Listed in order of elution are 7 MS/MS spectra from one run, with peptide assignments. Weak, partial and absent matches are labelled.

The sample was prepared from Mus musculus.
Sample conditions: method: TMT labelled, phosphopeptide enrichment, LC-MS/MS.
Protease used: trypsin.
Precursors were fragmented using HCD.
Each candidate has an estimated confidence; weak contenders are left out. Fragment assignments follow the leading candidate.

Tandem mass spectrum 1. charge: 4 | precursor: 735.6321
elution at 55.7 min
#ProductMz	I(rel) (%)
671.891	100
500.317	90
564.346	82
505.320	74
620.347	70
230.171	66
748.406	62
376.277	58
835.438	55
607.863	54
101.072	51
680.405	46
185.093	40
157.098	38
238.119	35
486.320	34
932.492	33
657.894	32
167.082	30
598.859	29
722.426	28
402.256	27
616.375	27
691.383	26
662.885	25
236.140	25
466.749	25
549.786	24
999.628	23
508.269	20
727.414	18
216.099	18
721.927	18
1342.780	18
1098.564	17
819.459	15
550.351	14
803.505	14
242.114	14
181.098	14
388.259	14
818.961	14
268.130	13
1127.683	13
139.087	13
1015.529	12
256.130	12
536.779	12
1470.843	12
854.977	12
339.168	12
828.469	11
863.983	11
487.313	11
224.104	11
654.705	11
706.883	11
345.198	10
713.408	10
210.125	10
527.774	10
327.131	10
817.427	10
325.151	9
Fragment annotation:
* 376.277 = y1
* 505.320 = y2
* 620.347 = y3
* 691.383 = y4
* 748.406 = y5
* 835.438 = y6
* 932.492 = y7
* 466.749 = y7 2+
* 345.198 = b1
* 803.505 = b3
* 402.256 = b3 2+
* 999.628 = b5
* 500.317 = b5 2+
* 1127.683 = b6
* 564.346 = b6 2+
* 607.863 = b7 2+
* 1342.780 = b8
* 671.891 = b8 2+
* 1470.843 = b9
* 487.313 = y2-H2O
* 817.427 = y6-H2O
* 1015.529 = y8-H3PO4
* 508.269 = y8-H3PO4 2+
* 598.859 = b7-H2O 2+
* 662.885 = b8-H2O 2+
* 727.414 = b9-NH3 2+
* 818.961 = b11-H2O 2+
* 854.977 = b12-NH3 2+
* 157.098 = internal PS-CO
* 167.082 = internal PS-H2O
* 185.093 = internal PS
* 216.099 = internal QS
* 224.104 = internal PSG-H2O
* 238.119 = internal PSA-H2O
* 242.114 = internal PSG
* 256.130 = internal PSA
* 101.072 = Imm-Q
* 230.171 = intact tag
* 819.459 = b11-H2O 2+ 13C
ID: (tmt)-DK(tmt)TPVQSQQPSATT(ph)PSGADEK(tmt)
Probability: 80%
Could also be: (tmt)-DK(tmt)TPVQSQQPS(ph)ATTPSGADEK(tmt), probability 15%
The peaks do not settle the modification site.
Protein: 26S proteasome non-ATPase regulatory subunit 2 (Psmd2, Q8VDM4)

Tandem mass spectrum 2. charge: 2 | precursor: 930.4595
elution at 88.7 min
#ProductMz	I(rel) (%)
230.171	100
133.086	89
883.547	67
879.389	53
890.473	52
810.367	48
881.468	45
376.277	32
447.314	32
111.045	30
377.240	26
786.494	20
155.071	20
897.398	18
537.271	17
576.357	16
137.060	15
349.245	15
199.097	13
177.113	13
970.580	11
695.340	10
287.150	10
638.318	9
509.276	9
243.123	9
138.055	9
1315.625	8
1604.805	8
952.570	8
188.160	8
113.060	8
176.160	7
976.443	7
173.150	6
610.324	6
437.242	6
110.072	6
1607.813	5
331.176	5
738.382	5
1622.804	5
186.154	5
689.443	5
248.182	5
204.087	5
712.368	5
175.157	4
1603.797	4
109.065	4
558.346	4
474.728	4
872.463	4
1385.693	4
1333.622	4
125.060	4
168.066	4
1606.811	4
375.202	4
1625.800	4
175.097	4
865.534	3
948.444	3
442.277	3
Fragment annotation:
* 376.277 = y1
* 447.314 = y2
* 576.357 = y3
* 689.443 = y4
* 786.494 = y5
* 883.547 = y6
* 442.277 = y6 2+
* 377.240 = b1
* 537.271 = b2
* 638.318 = b3
* 695.340 = b4
* 810.367 = b5
* 558.346 = y3-H2O
* 865.534 = y6-H2O
* 952.570 = y7-H3PO4
* 1385.693 = y11-H3PO4
* 879.389 = b6-H3PO4
* 976.443 = b7-H3PO4
* 1315.625 = b10-H3PO4
* 349.245 = a1
* 509.276 = a2
* 610.324 = a3
* 881.468 = prec-H3PO4 2+
* 437.242 = internal PPLE
* 230.171 = intact tag
ID: (tmt)-FC(cam)TGDS(ph)PPLEAK(tmt)
Probability: 99%
Could also be: none found
Protein: Ankyrin repeat domain-containing protein SOWAHC (Sowahc, Q8C0J6)

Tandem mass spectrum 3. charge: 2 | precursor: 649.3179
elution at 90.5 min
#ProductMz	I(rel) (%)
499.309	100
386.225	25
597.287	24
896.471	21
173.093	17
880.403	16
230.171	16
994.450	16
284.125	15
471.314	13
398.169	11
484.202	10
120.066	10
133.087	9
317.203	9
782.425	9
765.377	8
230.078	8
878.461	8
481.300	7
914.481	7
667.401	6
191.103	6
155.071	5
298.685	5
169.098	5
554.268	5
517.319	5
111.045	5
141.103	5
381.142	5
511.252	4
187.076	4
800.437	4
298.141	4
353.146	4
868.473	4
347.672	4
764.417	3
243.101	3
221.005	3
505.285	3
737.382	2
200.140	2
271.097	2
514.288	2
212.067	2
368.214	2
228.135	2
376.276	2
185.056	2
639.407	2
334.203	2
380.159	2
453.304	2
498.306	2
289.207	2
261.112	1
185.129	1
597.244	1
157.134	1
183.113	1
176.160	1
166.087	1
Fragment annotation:
* 554.268 = y5
* 317.203 = b1
* 484.202 = b2
* 597.287 = b3
* 386.225 = b2-H3PO4
* 499.309 = b3-H3PO4
* 289.207 = a1
* 230.171 = intact tag
ID: (tmt)-SS(ph)LFHQGGR
Probability: 85%
Could also be: (tmt)-S(ph)SLFHQGGR, probability 5%
The peaks do not settle the modification site.
Protein: Nucleoporin Nup43 (Nup43, P59235)

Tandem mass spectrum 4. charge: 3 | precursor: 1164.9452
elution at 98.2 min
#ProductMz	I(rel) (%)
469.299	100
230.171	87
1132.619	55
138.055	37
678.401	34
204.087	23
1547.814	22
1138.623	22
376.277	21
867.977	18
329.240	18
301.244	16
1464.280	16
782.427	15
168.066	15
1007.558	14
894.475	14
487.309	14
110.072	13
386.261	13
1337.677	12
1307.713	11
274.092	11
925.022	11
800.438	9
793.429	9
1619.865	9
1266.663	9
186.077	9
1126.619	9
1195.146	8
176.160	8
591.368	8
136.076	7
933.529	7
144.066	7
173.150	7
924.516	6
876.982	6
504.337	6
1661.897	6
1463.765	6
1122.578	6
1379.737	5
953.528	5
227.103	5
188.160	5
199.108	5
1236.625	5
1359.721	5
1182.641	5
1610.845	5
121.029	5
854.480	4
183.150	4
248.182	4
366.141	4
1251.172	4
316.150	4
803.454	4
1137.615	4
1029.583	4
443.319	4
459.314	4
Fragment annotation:
* 376.277 = y1
* 504.337 = y2
* 591.368 = y3
* 678.401 = y4
* 793.429 = y5
* 894.475 = y6
* 1007.558 = y7
* 1122.578 = y8
* 1236.625 = y9
* 1337.677 = y10
* 1547.814 = y12
* 1138.623 = y16 2+
* 1463.765 = y22 2+
* 329.240 = b1
* 386.261 = b2
* 487.309 = y2-NH3
* 469.299 = b3-H3PO4
* 782.427 = b6-H3PO4
* 803.454 = b11-H3PO4 2+
* 867.977 = b12-H3PO4 2+
* 924.516 = b13-H3PO4 2+
* 1029.583 = b15-H3PO4 2+
* 301.244 = a1
* 199.108 = internal PT
* 110.072 = Imm-H
* 230.171 = intact tag
* 925.022 = b13-H3PO4 2+ 13C
ID: (tmt)-VGT(ph)PTDIHSEK(tmt)ELPITNDITDSSQK(tmt)
Probability: 75%
Could also be: (tmt)-VGTPTDIHS(ph)EK(tmt)ELPITNDITDSSQK(tmt), probability 20%
The peaks do not settle the modification site.
Protein: Ankyrin-2 (Ank2, Q8C8R3)

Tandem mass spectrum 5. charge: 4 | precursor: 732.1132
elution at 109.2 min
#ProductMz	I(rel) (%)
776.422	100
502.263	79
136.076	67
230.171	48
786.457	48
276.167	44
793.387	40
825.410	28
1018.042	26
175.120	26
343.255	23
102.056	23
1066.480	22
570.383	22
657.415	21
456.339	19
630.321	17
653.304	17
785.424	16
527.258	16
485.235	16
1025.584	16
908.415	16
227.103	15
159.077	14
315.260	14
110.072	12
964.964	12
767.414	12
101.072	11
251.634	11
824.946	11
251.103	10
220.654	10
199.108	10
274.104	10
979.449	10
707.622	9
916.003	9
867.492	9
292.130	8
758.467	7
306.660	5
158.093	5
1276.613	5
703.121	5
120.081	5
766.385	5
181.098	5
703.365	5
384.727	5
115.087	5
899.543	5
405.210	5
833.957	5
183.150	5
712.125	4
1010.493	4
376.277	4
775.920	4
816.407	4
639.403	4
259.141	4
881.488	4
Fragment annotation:
* 175.120 = y1
* 276.167 = y2
* 405.210 = y3
* 502.263 = y4
* 251.634 = y4 2+
* 630.321 = y5
* 793.387 = y6
* 908.415 = y7
* 979.449 = y8
* 1066.480 = y9
* 1276.613 = y11
* 343.255 = b1
* 456.339 = b2
* 570.383 = b3
* 657.415 = b4
* 786.457 = b5
* 899.543 = b6
* 825.410 = b13 2+
* 158.093 = y1-NH3
* 259.141 = y2-NH3
* 485.235 = y4-NH3
* 306.660 = y5-H2O 2+
* 964.964 = y18-H3PO4 2+
* 639.403 = b4-H2O
* 1025.584 = b8-H3PO4
* 776.422 = b13-H3PO4 2+
* 816.407 = b13-H2O 2+
* 824.946 = b14-H3PO4 2+
* 881.488 = b15-H3PO4 2+
* 1018.042 = b18-H3PO4 2+
* 315.260 = a1
* 758.467 = a5
* 707.622 = prec-H3PO4 4+
* 159.077 = internal SA
* 199.108 = internal PE-CO
* 227.103 = internal PE
* 274.104 = internal SAD
* 292.130 = internal YQ
* 527.258 = internal PSRAD
* 101.072 = Imm-Q
* 102.056 = Imm-E
* 136.076 = Imm-Y
* 230.171 = intact tag
ID: (tmt)-LINSELGS(ph)PSRADPLSADYQPETR
Probability: 85%
Could also be: (tmt)-LINSELGSPS(ph)RADPLSADYQPETR, probability 10%
The peaks do not settle the modification site.
Protein: Heparan-alpha-glucosaminide N-acetyltransferase (Hgsnat, Q3UDW8)

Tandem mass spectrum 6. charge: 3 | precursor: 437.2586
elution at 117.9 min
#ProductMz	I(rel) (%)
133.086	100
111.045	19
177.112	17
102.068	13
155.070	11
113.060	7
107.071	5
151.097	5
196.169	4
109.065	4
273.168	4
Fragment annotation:
* 273.168 = y4 2+
ID: (tmt)-NPNPLWALR
Probability: 60%
Could also be: none found

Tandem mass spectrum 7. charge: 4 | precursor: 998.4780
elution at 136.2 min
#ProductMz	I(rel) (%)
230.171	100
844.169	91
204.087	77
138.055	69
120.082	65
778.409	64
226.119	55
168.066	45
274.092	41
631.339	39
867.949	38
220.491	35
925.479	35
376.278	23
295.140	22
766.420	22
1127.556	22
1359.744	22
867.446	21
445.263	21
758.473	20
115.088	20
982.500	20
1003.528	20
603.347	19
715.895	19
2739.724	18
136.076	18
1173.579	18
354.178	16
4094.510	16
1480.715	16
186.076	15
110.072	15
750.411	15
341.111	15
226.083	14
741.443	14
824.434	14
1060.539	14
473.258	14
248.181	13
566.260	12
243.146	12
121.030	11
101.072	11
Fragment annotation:
* 376.278 = y1
* 758.473 = y4
* 1359.744 = y11
* 715.895 = y12 2+
* 766.420 = y13 2+
* 867.446 = y15 2+
* 1060.539 = y19 2+
* 445.263 = b3
* 631.339 = b4
* 778.409 = b5
* 925.479 = b6
* 982.500 = b7
* 741.443 = y4-NH3
* 603.347 = a4
* 750.411 = a5
* 354.178 = internal PQQ
* 101.072 = Imm-Q
* 120.082 = Imm-F
* 230.171 = intact tag
* 867.949 = y15 2+ 13C
ID: (tmt)-SGAWFFGS(ph)GPQQPSQDGTLSDTATGAGSEVPREK(tmt)
Probability: 70%
Could also be: (tmt)-SGAWFFGSGPQQPS(ph)QDGTLSDTATGAGSEVPREK(tmt), probability 15%
The peaks do not settle the modification site.
Protein: Regulating synaptic membrane exocytosis protein 1 (Rims1, Q99NE5)